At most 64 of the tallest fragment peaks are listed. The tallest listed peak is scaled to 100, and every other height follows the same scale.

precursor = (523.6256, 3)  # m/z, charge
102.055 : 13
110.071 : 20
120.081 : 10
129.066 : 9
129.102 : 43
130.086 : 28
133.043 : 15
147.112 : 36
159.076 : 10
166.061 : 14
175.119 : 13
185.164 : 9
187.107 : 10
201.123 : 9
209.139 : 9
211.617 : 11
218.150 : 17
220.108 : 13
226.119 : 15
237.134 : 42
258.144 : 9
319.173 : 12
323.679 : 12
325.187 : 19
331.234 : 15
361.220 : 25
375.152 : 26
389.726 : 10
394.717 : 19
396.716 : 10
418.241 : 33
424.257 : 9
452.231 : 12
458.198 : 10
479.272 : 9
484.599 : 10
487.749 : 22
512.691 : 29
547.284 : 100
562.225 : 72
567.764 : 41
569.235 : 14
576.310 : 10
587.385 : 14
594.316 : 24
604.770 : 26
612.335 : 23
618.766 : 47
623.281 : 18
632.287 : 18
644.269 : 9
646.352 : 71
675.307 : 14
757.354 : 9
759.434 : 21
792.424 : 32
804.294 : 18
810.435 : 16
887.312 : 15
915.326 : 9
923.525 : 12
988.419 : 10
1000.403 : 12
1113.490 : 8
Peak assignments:
ion	m/z
y1+	175.119
y5++	323.679
b3+	325.187
y3+	361.220
b4+	424.257
y8++	479.272
y4+	547.284
b6+	612.335
y5+	646.352
y6+	759.434
b8-H2O+	792.424
b8+	810.435
b9+	923.525
Peptide: VPQVSTPTLVE[+57.0215]VSR
Confidence in the match: low, 40%
Other candidates: nothing close
Neutral mass: 1567.855 Da

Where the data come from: The sample originates from Mus musculus. Experimental condition: material: keratinocytes; genotype: Cre-inducible TurboID-MAP3K1 transgenic. Proteolysis was carried out with trypsin. Spectra were acquired by HCD fragmentation; the instrument was Orbitrap Eclipse.